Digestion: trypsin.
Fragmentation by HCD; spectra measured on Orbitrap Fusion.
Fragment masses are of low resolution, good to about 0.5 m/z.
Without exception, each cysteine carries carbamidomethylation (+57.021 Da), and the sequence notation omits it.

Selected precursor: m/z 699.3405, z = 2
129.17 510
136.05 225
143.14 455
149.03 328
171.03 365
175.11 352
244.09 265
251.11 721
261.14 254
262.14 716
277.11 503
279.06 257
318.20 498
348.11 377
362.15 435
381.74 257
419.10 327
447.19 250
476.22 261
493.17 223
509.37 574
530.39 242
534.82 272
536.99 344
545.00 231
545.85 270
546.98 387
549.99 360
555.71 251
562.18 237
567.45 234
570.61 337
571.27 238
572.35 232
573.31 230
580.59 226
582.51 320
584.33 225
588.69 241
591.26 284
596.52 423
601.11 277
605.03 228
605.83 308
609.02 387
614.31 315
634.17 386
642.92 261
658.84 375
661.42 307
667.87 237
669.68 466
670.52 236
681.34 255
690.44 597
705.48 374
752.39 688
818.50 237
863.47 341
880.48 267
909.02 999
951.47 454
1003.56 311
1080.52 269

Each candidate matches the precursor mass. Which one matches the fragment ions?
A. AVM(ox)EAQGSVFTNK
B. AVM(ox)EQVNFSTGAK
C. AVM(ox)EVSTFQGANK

A fits best. Matching b and y ions: 13 for A, 7 for B and 9 for C.

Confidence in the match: 0.99
Peak labels: 261.14 is y2 | 362.15 is y3 | 509.37 is y4 | 348.11 is y6 2+ | 752.39 is y7 | 880.48 is y8 | 951.47 is y9 | 476.22 is y9 2+ | 1080.52 is y10 | 614.31 is y11 2+ | 171.03 is b2 | 318.20 is b3 | 447.19 is b4 | 129.17 is y1-H2O | 244.09 is y2-NH3 | 591.26 is y5-NH3 | 143.14 is a2 | 690.44 is precursor-H2O 2+